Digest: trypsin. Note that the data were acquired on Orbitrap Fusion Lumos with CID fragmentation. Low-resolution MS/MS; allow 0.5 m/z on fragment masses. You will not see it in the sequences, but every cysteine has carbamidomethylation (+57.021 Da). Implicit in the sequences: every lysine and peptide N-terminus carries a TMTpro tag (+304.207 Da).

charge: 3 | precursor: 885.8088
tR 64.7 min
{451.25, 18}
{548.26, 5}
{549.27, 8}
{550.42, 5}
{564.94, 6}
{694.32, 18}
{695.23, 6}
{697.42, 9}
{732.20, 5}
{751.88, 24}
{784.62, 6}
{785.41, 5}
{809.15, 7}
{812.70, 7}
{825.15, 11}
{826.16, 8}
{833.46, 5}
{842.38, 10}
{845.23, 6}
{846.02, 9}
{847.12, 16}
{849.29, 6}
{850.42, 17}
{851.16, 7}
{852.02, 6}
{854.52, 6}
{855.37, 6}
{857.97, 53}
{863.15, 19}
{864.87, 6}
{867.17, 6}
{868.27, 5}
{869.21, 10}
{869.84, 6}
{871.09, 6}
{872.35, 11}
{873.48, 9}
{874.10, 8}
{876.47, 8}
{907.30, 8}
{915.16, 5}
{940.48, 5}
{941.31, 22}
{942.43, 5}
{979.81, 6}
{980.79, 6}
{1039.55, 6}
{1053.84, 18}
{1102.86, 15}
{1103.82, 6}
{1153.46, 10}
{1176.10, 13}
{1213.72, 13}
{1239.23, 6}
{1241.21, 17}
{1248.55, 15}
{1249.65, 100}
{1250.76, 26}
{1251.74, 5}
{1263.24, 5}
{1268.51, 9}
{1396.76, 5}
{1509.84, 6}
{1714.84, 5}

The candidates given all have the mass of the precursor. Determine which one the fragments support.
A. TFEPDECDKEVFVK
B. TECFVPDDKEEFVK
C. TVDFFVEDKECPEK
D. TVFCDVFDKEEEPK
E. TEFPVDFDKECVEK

Selected: B, TECFVPDDKEEFVK.

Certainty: confident
Peak labels: 451.25 [y1 +K] | 697.42 [y3 +FV] | 694.32 [y6++ +KEE] | 751.88 [y7++ +D] | 1714.84 [y9 +PD] | 857.97 [y9++] | 842.38 [b4] | 941.31 [b5 +V] | 1153.46 [b7 +PD] | 1268.51 [b8 +D] | 851.16 [b9++ +K] | 1053.84 [b12++ +EEF] | 1102.86 [b13++ +V] | 942.43 [b5 isotope]